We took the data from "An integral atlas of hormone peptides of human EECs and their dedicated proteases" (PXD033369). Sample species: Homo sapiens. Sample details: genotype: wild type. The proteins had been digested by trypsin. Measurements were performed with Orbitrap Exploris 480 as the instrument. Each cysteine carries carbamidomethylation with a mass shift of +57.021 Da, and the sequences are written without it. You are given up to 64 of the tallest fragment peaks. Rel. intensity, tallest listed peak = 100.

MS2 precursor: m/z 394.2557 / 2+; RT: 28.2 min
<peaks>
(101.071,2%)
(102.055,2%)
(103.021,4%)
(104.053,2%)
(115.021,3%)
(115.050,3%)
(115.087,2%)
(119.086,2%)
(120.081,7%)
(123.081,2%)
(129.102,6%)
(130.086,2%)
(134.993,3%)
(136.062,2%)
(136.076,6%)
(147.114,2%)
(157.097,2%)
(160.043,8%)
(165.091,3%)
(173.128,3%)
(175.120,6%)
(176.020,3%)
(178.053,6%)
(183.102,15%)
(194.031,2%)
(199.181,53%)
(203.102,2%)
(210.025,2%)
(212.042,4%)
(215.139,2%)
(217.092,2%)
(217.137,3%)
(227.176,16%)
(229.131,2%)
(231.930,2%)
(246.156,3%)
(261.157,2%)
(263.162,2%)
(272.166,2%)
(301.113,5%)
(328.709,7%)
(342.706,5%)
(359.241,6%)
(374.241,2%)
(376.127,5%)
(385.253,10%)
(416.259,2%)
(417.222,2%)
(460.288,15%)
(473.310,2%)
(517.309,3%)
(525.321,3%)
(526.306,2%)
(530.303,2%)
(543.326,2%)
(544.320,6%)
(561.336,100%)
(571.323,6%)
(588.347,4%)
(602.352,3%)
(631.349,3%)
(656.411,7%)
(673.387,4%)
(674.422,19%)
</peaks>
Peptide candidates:
* LLTTIAR: almost certain, 99%
Molecular formula: C35H66N10O10 | Monoisotopic mass: 786.4963 Da | Error: +0.6 ppm | Share of listed intensity explained: 60% | Neutral mass: 786.497 Da | Order not shown by the fragments: none
Annotated peaks: y(1) (175.120), y(2) (246.156), y(3) (359.241), y(4) (460.288), y(5) (561.336), y(6) (674.422), b(2) (227.176), y(2)-NH3 (229.131), y(5)-H2O (543.326), y(5)-H2O(2+) (272.166), y(6)-H2O (656.411), y(6)-H2O(2+) (328.709), a(2) (199.181), p-H2O(2+) (385.253), internal TT (203.102), internal LT (215.139)